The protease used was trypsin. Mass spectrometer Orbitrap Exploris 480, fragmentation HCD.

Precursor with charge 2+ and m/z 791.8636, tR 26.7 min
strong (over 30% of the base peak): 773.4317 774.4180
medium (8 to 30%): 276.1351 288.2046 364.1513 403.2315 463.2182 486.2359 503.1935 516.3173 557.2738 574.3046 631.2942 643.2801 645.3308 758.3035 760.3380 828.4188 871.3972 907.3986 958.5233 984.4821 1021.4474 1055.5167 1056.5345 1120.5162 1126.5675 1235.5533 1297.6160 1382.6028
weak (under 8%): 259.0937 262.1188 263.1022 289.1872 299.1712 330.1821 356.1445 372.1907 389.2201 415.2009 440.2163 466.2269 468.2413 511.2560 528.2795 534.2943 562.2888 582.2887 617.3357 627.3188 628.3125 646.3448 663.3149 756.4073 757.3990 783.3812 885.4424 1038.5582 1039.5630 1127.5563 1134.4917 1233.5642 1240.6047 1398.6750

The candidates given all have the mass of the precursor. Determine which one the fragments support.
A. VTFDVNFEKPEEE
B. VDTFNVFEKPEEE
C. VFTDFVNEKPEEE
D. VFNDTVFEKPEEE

The answer is A. b and y ions that find a matching peak: 10 for A, 6 for B, 6 for C and 4 for D.

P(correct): 0.99
Peaks accounted for:
| m/z | ion |
|---|---|
| 1021.4474 | y_8 |
| 463.2182 | b_4 |
| 503.1935 | y_4 |
| 1382.6028 | y_11 |
| 631.2942 | y_5 |
| 907.3986 | y_7 |
| 1235.5533 | y_10 |
| 364.1513 | internal-TFD |
| 760.3380 | y_6 |
| 1120.5162 | y_9 |
| 259.0937 | y_2-H2O |
| 330.1821 | b_3-H2O |
| 562.2888 | b_5 |
| 534.2943 | a_5 |
| 356.1445 | internal-PEE |